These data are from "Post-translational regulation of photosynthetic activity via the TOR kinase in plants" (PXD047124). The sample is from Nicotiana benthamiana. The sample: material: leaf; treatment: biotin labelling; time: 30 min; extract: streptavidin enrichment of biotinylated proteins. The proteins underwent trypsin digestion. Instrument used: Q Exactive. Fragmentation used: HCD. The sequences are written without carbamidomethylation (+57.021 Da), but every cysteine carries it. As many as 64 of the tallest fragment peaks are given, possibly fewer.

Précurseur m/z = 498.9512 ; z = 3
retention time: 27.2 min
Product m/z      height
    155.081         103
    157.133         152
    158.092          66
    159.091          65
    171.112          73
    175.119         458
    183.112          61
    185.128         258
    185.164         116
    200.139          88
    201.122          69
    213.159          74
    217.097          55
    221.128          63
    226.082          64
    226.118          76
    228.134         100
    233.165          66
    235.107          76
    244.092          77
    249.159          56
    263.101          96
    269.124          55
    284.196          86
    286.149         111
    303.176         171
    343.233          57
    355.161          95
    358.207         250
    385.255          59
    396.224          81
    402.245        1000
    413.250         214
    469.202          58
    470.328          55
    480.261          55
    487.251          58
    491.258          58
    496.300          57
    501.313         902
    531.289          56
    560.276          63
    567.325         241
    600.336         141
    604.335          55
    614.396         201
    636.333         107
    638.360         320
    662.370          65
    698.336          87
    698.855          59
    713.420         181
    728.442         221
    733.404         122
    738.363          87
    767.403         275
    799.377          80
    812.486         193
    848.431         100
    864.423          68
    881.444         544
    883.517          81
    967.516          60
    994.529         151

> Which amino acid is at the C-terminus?
Arginine, i.e. R.

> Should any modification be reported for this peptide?
No, none to report.

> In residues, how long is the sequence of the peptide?
Length: 14 residues.

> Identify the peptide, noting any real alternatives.
KGNLPGAENLVVQR
Reliability: 99%

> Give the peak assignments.
175.12 [y1] | 303.18 [y2] | 402.25 [y3] | 501.31 [y4] | 614.40 [y5] | 728.44 [y6] | 413.25 [b4] | 567.33 [b6] | 638.36 [b7] | 767.40 [b8] | 881.44 [b9] | 994.53 [b10] | 158.09 [y1-NH3] | 286.15 [y2-NH3] | 396.22 [b4-NH3] | 864.42 [b9-NH3] | 385.26 [a4] | 155.08 [PG internal] | 185.16 [LV-CO internal] | 200.14 [NL-CO internal] | 213.16 [LV internal] | 226.08 [EN-H2O internal] | 226.12 [PGA internal] | 228.13 [NL internal] | 244.09 [EN internal] | 355.16 [PGAE internal] | 469.20 [PGAEN internal]

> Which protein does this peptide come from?
Clathrin heavy chain (LOC104211205, A0A1U7UQZ7, Nicotiana sylvestris), residues 367 to 380; the same sequence is also encoded elsewhere (other genes: 1).